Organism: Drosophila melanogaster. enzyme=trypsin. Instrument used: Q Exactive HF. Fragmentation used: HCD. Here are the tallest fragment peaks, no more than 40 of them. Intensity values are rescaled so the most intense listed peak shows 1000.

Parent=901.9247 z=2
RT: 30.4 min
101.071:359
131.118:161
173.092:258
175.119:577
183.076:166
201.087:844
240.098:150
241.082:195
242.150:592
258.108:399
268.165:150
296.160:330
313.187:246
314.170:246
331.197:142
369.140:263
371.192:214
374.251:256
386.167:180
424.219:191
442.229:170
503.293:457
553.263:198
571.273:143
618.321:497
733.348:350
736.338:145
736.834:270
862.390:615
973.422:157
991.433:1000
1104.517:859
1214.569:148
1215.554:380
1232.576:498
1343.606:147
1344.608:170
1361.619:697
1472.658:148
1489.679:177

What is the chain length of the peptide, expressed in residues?
15 amino acid residues.

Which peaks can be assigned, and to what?
* 175.12 = y1
* 374.25 = y3
* 503.29 = y4
* 618.32 = y5
* 733.35 = y6
* 862.39 = y7
* 991.43 = y8
* 1104.52 = y9
* 1232.58 = y10
* 1361.62 = y11
* 1489.68 = y12
* 201.09 = b2
* 314.17 = b3
* 442.23 = b4
* 571.27 = b5
* 973.42 = y8-H2O
* 1214.57 = y10-H2O
* 1215.55 = y10-NH3
* 1343.61 = y11-H2O
* 1472.66 = y12-NH3
* 736.34 = y12-H2O++
* 736.83 = y12-NH3++
* 183.08 = b2-H2O
* 296.16 = b3-H2O
* 424.22 = b4-H2O
* 553.26 = b5-H2O
* 173.09 = a2
* 240.10 = internal QE-H2O
* 242.15 = internal LQ
* 258.11 = internal QE
* 313.19 = internal ALQ
* 371.19 = internal LQE
* 386.17 = internal QEQ
* 101.07 = imm. Q
* 1344.61 = y11-H2O 13C

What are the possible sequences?
EALQEQLEEDDEAKR
Match probability: 99%

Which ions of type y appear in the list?
y1, y3, y4, y5, y6, y7, y8, y9, y10, y11 and y12.

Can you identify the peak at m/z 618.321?
The identity of the m/z 618.321 peak is y5: the last 5 residues (DEAKR), charge 1+.

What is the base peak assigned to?
m/z 991.433, ion y8, the last 8 residues (EEDDEAKR), charge 1+.